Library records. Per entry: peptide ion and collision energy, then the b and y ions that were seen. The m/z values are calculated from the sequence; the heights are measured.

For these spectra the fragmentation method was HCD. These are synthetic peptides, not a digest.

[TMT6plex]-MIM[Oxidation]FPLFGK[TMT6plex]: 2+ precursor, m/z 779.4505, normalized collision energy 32
```
361.211 <58> (b1+)
376.276 <15> (y1+)
395.755 <2> (y5++)
433.297 <30> (y2+)
469.289 <3> (y6++)
474.295 <50> (b2+)
580.366 <22> (y3+)
621.330 <26> (b3+)
693.450 <6> (y4+)
768.399 <30> (b4+)
790.502 <100> (y5+)
937.571 <24> (y6+)
978.535 <6> (b6+)
1084.606 <12> (y7+)
1125.604 <5> (b7+)
1182.625 <2> (b8+)
1197.690 <8> (y8+)
```

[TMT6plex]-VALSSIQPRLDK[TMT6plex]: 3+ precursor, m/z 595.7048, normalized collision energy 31
```
329.239 <50> (b1+)
376.276 <50> (y1+)
687.424 <50> (b5+)
693.419 <25> (y10++)
705.419 <50> (b11++)
728.938 <100> (y11++)
800.508 <25> (b6+)
928.567 <25> (b7+)
```

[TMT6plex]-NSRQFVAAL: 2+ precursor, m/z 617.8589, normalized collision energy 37
```
132.102 <21> (y1+)
203.139 <26> (y2+)
274.176 <5> (y3+)
344.213 <15> (b1+)
358.206 <14> (b4++)
431.245 <5> (b2+)
431.740 <33> (b5++)
446.256 <3> (y8++)
481.274 <71> (b6++)
516.793 <100> (b7++)
552.312 <60> (b8++)
587.346 <6> (b3+)
804.473 <3> (y7+)
862.473 <7> (b5+)
891.505 <6> (y8+)
961.542 <8> (b6+)
1032.579 <8> (b7+)
1103.616 <3> (b8+)
```

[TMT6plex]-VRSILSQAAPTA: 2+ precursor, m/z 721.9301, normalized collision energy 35
```
191.103 <24> (y2+)
288.155 <95> (y3+)
329.239 <2> (b1+)
359.193 <9> (y4+)
443.290 <4> (b6++)
485.340 <2> (b2+)
507.319 <71> (b7++)
542.837 <100> (b8++)
572.372 <1> (b3+)
578.356 <75> (b9++)
626.882 <5> (b10++)
677.406 <6> (b11++)
685.456 <1> (b4+)
798.540 <3> (b5+)
885.572 <4> (b6+)
1013.630 <9> (b7+)
1084.668 <17> (b8+)
1155.705 <38> (b9+)
```

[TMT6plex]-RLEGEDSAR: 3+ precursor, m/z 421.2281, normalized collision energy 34
```
175.119 <57> (y1+)
193.639 <12> (b1++)
246.156 <7> (y2+)
314.703 <16> (b3++)
333.188 <47> (y3+)
343.213 <4> (b4++)
407.735 <12> (b5++)
448.215 <36> (y4+)
465.248 <100> (b6++)
508.764 <39> (b7++)
544.283 <19> (b8++)
577.258 <7> (y5+)
634.279 <24> (y6+)
876.406 <5> (y8+)
```

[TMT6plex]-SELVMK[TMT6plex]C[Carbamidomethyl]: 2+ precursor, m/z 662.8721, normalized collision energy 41
```
317.202 <20> (b1+)
446.245 <84> (b2+)
536.306 <36> (y2+)
559.329 <100> (b3+)
573.852 <9> (b6++)
658.397 <82> (b4+)
667.347 <44> (y3+)
766.415 <21> (y4+)
789.438 <37> (b5+)
879.499 <14> (y5+)
```

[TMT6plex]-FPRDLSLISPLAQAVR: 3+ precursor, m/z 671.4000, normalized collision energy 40
```
175.119 <76> (y1+)
274.187 <7> (y2+)
315.700 <11> (b3++)
345.224 <10> (y3+)
373.213 <39> (b4++)
377.239 <25> (b1+)
377.732 <13> (y7++)
421.248 <3> (y8++)
429.755 <5> (b5++)
473.271 <28> (b6++)
529.813 <40> (b7++)
544.320 <43> (y5+)
586.355 <25> (b8++)
629.871 <51> (b9++)
657.404 <29> (y6+)
678.398 <11> (b10++)
734.940 <38> (b11++)
745.419 <6> (b4+)
754.457 <87> (y7+)
769.954 <5> (y14++)
770.458 <26> (b12++)
818.481 <22> (y15++)
834.488 <13> (b13++)
841.489 <100> (y8+)
919.541 <12> (b15++)
945.536 <13> (b6+)
954.573 <38> (y9+)
1058.620 <25> (b7+)
1067.657 <14> (y10+)
1154.689 <19> (y11+)
1171.704 <8> (b8+)
1258.736 <10> (b9+)
1267.773 <14> (y12+)
1382.800 <8> (y13+)
```

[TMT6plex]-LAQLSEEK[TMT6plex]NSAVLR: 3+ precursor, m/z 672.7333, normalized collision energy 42
```
175.119 <100> (y1+)
288.203 <14> (y2+)
343.254 <71> (b1+)
387.271 <6> (y3+)
414.291 <57> (b2+)
458.309 <11> (y4+)
508.824 <11> (y7++)
542.350 <62> (b3+)
545.341 <12> (y5+)
573.346 <10> (y8++)
637.867 <3> (y9++)
655.434 <21> (b4+)
659.383 <12> (y6+)
679.408 <8> (b8++)
681.383 <5> (y10++)
736.430 <10> (b9++)
737.925 <5> (y11++)
742.466 <9> (b5+)
779.946 <19> (b10++)
801.954 <13> (y12++)
815.464 <10> (b11++)
837.473 <10> (y13++)
864.998 <3> (b12++)
871.509 <9> (b6+)
921.540 <5> (b13++)
1000.551 <7> (b7+)
1016.641 <3> (y7+)
1145.684 <2> (y8+)
1274.727 <3> (y9+)
1361.759 <6> (y10+)
1474.843 <3> (y11+)
1629.921 <2> (b11+)
```

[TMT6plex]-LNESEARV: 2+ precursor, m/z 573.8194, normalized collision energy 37
```
118.086 <11> (y1+)
274.187 <5> (y2+)
343.254 <31> (b1+)
345.224 <100> (y3+)
457.297 <21> (b2+)
474.267 <4> (y4+)
515.280 <36> (b7++)
561.299 <27> (y5+)
586.340 <48> (b3+)
673.372 <36> (b4+)
690.342 <7> (y6+)
802.414 <96> (b5+)
804.385 <30> (y7+)
873.452 <25> (b6+)
```

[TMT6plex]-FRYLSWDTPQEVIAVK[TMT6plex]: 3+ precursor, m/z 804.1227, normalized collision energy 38
```
267.173 <3> (b2++)
348.705 <2> (b3++)
376.276 <68> (y1+)
377.239 <2> (b1+)
405.247 <2> (b4++)
448.763 <4> (b5++)
475.344 <49> (y2+)
533.340 <3> (b2+)
541.803 <4> (b6++)
546.381 <80> (y3+)
556.847 <1> (y8++)
599.316 <100> (b7++)
649.840 <18> (b8++)
659.465 <51> (y4+)
698.367 <7> (b9++)
758.534 <17> (y5+)
762.396 <23> (b10++)
809.487 <2> (b4+)
826.917 <33> (b11++)
876.451 <9> (b12++)
887.576 <10> (y6+)
896.519 <3> (b5+)
932.993 <2> (b13++)
968.512 <1> (b14++)
1015.635 <3> (y7+)
1082.599 <2> (b6+)
1112.688 <3> (y8+)
1197.625 <21> (b7+)
1213.735 <1> (y9+)
1298.673 <6> (b8+)
```